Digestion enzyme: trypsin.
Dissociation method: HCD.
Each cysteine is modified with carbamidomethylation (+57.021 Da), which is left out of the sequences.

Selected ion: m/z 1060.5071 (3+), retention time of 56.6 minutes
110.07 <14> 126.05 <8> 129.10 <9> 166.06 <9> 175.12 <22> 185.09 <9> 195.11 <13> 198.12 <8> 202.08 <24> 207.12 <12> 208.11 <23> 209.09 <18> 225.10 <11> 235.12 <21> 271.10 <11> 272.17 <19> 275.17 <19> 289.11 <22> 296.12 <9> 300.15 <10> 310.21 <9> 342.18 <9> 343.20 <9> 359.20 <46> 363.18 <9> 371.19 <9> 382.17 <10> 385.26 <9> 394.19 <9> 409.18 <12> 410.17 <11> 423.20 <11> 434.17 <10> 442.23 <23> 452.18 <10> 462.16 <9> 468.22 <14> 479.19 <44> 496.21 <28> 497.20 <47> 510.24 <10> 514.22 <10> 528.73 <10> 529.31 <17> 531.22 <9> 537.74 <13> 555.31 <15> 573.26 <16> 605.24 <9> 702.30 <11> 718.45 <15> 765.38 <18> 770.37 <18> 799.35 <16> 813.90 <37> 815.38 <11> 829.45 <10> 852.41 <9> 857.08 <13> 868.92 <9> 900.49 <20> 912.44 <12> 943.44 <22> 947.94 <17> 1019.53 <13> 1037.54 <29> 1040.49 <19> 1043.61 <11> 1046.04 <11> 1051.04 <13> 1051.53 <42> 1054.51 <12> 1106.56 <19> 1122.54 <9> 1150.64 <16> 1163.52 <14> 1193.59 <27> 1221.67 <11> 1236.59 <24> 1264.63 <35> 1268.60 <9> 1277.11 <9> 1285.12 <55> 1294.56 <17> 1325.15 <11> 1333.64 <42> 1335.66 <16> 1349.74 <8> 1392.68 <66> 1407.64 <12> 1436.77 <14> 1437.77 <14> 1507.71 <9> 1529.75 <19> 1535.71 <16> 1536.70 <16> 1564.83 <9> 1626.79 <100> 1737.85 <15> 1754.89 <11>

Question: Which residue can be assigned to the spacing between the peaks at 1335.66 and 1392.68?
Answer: For a gap of 57.02, the match is glycine (G), with residue mass 57.02.

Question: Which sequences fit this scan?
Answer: QPSNSPPPMSSAMIQPHGAASSSQFQGLPSR
Confidence: 0.99

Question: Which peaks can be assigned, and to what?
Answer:
| m/z | ion |
|---|---|
| 175.12 | y1 +R |
| 359.20 | y3 +PS |
| 529.31 | y5 +GL |
| 1019.53 | y9 |
| 1106.56 | y10 +S |
| 1193.59 | y11 +S |
| 1264.63 | y12 +A |
| 1335.66 | y13 +A |
| 1392.68 | y14 +G |
| 1529.75 | y15 +H |
| 765.38 | y15²⁺ |
| 1626.79 | y16 +P |
| 813.90 | y16²⁺ |
| 1122.54 | y22²⁺ |
| 1236.59 | y24²⁺ +PM |
| 1285.12 | y25²⁺ +P |
| 1333.64 | y26²⁺ +P |
| 514.22 | b5 |
| 342.18 | y3-NH3 |
| 868.92 | y17-H2O²⁺ |
| 208.11 | b2-H2O |
| 209.09 | b2-NH3 |
| 296.12 | b3-NH3 |
| 409.18 | b4-H2O |
| 410.17 | b4-NH3 |
| 496.21 | b5-H2O |
| 497.20 | b5-NH3 |
| 1163.52 | b12-H2O |
| 1294.56 | b13-H2O |
| 1407.64 | b14-H2O |
| 198.12 | a2 |
| 1054.51 | prec-H2O³⁺ |
| 185.09 | int PS |
| 195.11 | int PP |
| 202.08 | int SN |
| 207.12 | int PH-CO |
| 235.12 | int PH |
| 271.10 | int SNS-H2O |
| 289.11 | int SNS |
| 363.18 | int QPH |
| 423.20 | int PPPM |
| 510.24 | int PPPMS |
| 605.24 | int PMSSAM |
| 110.07 | immonium H |

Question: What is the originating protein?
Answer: Serine/threonine-protein kinase SIK3 (SIK3, Q9Y2K2), residues 744 to 774.